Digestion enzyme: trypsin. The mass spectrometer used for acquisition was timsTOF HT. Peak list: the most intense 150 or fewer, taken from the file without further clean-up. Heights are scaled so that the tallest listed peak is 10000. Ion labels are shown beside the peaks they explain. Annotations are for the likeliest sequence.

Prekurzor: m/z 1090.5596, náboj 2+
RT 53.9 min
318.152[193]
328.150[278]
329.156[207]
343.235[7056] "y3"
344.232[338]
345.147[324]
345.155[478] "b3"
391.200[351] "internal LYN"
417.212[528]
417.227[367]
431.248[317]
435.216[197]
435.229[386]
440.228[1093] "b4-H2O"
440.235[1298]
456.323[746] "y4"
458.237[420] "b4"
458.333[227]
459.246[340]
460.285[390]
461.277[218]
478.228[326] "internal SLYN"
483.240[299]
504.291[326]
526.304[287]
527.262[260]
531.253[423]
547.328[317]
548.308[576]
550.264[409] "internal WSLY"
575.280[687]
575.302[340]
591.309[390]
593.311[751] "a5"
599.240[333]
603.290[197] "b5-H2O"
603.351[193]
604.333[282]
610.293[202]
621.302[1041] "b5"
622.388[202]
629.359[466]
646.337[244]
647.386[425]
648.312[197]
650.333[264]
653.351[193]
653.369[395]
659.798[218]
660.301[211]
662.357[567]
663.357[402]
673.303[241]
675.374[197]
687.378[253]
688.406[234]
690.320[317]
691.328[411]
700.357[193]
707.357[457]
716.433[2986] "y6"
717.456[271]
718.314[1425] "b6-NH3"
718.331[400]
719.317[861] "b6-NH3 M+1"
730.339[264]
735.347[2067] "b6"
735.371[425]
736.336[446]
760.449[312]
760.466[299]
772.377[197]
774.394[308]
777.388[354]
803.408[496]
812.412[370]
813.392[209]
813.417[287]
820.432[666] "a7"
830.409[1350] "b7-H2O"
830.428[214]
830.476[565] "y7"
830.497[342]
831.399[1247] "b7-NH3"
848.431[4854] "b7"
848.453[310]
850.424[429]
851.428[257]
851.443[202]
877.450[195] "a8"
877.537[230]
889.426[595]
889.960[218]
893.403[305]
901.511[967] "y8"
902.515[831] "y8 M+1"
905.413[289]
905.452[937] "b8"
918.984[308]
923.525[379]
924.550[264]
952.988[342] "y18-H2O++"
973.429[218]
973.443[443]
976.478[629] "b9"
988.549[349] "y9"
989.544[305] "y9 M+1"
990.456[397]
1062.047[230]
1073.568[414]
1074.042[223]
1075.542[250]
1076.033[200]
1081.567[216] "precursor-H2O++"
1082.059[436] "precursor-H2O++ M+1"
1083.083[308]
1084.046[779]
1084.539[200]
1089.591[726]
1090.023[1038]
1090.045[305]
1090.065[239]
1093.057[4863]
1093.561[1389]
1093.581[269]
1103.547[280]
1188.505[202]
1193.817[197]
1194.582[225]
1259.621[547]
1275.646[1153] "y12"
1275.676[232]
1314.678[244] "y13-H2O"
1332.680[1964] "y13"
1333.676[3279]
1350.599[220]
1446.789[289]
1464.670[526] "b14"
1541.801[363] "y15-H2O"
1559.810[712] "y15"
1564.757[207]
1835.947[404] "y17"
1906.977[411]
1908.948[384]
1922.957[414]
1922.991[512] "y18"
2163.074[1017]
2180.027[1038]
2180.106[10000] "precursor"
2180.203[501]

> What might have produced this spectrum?
AWSLYNIGADTSANPYIPVK
Confidence: 0.99